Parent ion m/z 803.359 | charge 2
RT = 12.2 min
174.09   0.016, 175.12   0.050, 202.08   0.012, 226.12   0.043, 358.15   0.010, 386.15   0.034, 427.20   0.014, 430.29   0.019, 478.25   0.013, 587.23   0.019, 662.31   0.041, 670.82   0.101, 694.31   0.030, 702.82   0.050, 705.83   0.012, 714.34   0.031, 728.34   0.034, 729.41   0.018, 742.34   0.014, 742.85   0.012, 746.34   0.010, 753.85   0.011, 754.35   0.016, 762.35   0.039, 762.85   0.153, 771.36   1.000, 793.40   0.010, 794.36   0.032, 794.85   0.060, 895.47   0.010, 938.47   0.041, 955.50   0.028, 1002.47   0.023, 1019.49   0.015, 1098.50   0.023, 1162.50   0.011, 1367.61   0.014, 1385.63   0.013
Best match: NSPQC[Carbamidomethyl]PESM[Oxidation]EVRR
Assignment confidence: 0.99
Other possibilities: none
Modified residues: carbamidomethylation on C5 and oxidation on M9 | Chemical formula: C62H104N22O24S2 | Theoretical neutral mass: 1604.7035 Da | Explained intensity: 74% | Cleavages seen: 7 of 12 | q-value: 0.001 | Protein's organism: Mus musculus | Order not fixed by the main ion series: P3-Q4, P6-E7, S8-E10, V11-R12
Fragment matches:
771.36  p-64(2+)
670.82  y_11-64(2+)
794.85  p-17(2+)
175.12  y_1
702.82  y_11(2+)
794.36  p-18(2+)
714.34  y_12-64(2+)
694.31  y_11-17(2+)
955.50  y_8-64
1002.47  y_8-17
430.29  y_3
587.23  b_5
174.09  a_2
1019.49  y_8
427.20  b_4
1367.61  b_12-64
202.08  b_2
1162.50  y_9-17
746.34  y_12(2+)
793.40  y_6

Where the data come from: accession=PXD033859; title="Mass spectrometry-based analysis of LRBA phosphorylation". Species of origin: Mus musculus. Sample details: strain: HEK293T; extract: trypsin digest. The proteins were cleaved with trypsin. Instrument = Orbitrap Fusion Lumos.